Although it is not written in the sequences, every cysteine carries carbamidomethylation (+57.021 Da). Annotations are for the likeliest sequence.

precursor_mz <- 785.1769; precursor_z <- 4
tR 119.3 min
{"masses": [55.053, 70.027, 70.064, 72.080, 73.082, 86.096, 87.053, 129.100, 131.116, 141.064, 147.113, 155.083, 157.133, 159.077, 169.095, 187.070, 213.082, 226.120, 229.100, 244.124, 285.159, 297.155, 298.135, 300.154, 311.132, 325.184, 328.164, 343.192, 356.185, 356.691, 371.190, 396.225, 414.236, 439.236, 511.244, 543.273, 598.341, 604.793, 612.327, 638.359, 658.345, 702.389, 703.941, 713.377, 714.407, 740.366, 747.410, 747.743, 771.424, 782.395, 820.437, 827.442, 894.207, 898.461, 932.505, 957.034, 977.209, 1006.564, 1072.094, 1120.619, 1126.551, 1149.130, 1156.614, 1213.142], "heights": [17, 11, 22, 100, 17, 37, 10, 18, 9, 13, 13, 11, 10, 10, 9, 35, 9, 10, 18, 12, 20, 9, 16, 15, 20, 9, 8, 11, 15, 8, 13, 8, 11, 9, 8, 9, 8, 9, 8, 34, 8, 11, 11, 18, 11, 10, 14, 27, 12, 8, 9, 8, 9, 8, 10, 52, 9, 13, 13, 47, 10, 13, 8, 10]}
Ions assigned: 70.064 immonium P, 72.080 immonium V, 73.082 immonium V 13C, 86.096 immonium L/I, 129.100 y1-H2O+, 147.113 y1+, 159.077 a2+, 169.095 internal AP, 187.070 b2+, 229.100 internal PM, 300.154 b3+, 371.190 b4+, 543.273 b6+, 638.359 y17+++, 702.389 y12++, 713.377 b8+, 747.410 y20+++, 747.743 y20+++ 13C, 898.461 b10+, 932.505 y8+, 957.034 y17++, 1006.564 y18++, 1072.094 y19++, 1120.619 y20++, 1126.551 b12+, 1213.142 y22++
Possible peptides:
1) GELAATAVNAPMVPAEVLTELKPFVELAEK	fairly high, 90%
Modified residues: none | Calculated mass: 3136.6730 Da | Precursor error: +1.8 ppm | Explained intensity: 59% | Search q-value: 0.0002 | Source protein: D-3-phosphoglycerate dehydrogenase (L484_027470, W9RY65) | Precursor neutral mass: 3136.678 Da

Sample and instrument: Biological source: Morus alba. Sample conditions: material: suspension culture cells; extract: total protein, phenol extraction, tryptic digest; time: 72 h. Digestion: trypsin. Fragmentation: CID; instrument: 6550 iFunnel Q-TOF LC/MS.